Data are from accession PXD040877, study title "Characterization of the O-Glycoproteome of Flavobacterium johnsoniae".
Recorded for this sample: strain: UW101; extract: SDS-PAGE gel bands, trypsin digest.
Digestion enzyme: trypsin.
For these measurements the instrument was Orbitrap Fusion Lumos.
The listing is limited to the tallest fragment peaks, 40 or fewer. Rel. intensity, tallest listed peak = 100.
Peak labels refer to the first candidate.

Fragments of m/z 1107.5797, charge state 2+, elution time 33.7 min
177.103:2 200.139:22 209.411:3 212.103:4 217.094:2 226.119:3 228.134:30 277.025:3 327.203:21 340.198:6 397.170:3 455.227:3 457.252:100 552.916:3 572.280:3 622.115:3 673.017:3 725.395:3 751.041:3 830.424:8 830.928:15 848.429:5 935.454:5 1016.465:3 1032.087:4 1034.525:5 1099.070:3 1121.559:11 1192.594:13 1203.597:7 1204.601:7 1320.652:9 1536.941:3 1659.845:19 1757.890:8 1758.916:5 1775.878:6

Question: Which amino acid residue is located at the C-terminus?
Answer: It is arginine (R).

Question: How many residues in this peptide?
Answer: A total of 20 residues.

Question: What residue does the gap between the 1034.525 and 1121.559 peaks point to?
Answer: The residue mass of serine (S) is 87.032, which matches the gap of 87.034.

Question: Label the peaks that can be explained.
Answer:
m/z 457.252: y(4)
m/z 572.280: y(5)
m/z 848.429: y(7)
m/z 935.454: y(8)
m/z 1034.525: y(9)
m/z 1121.559: y(10)
m/z 1192.594: y(11)
m/z 1320.652: y(12)
m/z 1659.845: y(15)
m/z 830.424: y(15)(2+)
m/z 228.134: b(2)
m/z 327.203: b(3)
m/z 200.139: a(2)
m/z 1099.070: parent-17(2+)
m/z 212.103: internal PN
m/z 226.119: internal PQ
m/z 340.198: internal PNK
m/z 455.227: internal DPNK
m/z 830.928: y(15)(2+) iso1

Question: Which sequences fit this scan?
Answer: NIVIDPNKQASVSYLDPQGR (confidence 0.99)

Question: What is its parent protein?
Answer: YD repeat protein (Fjoh_0606, A5FMC0), residues 562 to 581.

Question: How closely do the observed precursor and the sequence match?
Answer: The calculated m/z comes out at 1107.5793, for an error of +0.4 ppm.

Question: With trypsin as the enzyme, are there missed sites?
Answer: Missed sites: 1, after K8.